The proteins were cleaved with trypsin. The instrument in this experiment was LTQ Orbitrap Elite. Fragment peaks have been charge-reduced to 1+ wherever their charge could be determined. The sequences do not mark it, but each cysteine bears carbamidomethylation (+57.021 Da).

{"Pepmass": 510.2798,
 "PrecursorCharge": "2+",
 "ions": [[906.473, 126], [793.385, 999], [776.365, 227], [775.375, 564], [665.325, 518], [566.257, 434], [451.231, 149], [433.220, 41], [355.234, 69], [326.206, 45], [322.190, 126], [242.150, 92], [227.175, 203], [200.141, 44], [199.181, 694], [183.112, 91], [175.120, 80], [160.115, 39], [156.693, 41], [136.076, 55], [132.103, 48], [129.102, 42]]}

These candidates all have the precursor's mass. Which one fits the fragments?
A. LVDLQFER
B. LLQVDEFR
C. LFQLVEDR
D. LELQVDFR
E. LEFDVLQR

B, LLQVDEFR. Series b and y, matched ions: 3 for A, 9 for B, 2 for C, 3 for D and 2 for E.

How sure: 0.99
Peaks accounted for: 175.120 is y1 +R; 322.190 is y2 +F; 451.231 is y3 +E; 566.257 is y4 +D; 665.325 is y5 +V; 793.385 is y6 +Q; 906.473 is y7 +L; 227.175 is b2 +LL; 355.234 is b3 +Q; 433.220 is y3-18; 775.375 is y6-18; 776.365 is y6-17; 199.181 is a2; 242.150 is int LQ